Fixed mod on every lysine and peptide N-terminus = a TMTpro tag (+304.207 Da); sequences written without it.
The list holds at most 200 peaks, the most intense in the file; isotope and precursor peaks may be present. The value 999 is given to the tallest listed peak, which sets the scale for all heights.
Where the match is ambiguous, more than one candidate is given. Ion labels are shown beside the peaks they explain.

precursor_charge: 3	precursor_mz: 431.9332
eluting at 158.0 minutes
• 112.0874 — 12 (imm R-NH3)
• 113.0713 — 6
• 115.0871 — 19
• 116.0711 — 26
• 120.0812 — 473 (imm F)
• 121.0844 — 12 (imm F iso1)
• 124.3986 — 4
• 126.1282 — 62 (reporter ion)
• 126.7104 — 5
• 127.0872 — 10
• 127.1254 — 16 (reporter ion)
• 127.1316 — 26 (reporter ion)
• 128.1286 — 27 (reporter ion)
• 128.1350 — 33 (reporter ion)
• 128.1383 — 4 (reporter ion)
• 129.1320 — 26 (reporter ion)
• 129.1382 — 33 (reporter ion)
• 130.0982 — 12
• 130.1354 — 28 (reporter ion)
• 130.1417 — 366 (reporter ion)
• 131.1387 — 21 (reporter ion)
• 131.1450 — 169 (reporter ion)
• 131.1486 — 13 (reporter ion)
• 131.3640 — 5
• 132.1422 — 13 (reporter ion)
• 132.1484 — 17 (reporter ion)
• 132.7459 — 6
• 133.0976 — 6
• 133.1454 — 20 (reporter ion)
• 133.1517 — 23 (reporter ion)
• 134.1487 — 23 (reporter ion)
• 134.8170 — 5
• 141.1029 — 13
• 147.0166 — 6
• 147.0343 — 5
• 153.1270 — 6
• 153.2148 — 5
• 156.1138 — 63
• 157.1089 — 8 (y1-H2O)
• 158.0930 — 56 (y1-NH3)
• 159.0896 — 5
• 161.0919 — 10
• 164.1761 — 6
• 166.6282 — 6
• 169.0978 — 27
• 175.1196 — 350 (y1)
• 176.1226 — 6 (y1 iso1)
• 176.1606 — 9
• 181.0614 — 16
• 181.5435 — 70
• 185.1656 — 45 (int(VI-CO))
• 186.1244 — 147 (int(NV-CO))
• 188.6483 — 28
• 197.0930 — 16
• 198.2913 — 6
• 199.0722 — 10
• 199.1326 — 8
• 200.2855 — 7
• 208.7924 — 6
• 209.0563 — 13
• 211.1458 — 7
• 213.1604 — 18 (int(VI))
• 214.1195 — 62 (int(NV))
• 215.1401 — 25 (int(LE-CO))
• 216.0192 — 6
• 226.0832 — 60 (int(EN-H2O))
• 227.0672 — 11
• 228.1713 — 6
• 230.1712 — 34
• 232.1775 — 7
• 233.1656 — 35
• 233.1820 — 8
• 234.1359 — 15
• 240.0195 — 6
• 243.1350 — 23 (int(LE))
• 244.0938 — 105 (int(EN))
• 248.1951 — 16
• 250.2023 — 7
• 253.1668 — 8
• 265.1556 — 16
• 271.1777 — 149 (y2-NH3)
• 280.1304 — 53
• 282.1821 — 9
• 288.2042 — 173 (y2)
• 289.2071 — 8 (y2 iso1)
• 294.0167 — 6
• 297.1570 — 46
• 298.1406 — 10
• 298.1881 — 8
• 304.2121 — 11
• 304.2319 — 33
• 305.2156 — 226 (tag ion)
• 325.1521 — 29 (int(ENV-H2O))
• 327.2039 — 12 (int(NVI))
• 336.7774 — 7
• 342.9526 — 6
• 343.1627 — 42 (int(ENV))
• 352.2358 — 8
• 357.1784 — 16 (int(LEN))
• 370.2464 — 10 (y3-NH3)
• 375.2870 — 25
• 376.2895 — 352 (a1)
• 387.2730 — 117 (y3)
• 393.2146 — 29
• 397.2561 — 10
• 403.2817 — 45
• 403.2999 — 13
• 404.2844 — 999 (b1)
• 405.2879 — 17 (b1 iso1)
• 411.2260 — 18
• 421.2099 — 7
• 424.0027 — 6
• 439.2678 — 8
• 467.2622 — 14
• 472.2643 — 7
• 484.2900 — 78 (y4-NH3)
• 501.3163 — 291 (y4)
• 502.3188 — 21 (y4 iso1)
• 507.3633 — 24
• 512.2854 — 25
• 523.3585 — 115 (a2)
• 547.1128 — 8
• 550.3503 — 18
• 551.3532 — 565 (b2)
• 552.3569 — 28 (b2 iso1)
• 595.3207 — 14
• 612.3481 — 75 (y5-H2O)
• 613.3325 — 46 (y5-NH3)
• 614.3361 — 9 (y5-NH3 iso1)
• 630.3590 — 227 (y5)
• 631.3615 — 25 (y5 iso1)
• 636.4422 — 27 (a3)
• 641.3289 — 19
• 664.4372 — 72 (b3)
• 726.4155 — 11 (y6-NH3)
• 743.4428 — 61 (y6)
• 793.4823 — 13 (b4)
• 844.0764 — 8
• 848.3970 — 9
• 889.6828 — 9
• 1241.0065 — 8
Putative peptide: VFLENVIR
Match confidence: 99%
Alternative assignments: none close
Mods: only the fixed ones; Chemical formula: C54[13C]7H101N13[15N]2O15; Monoisotopic mass: 1292.7777 Da; Precursor mass error: +0.0 ppm; Share of listed intensity explained: 84%; Bonds covered: 7 of 7

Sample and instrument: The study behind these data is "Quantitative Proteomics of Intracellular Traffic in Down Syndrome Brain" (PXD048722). The sample material stems from Mus musculus. Conditions of this sample: strain: Ts65Dn x B6C3F1 offspring; material: cerebral cortex synaptic fraction; extract: Triton-insoluble synaptic fraction. Proteolysis: trypsin. Acquisition instrument: Orbitrap Fusion.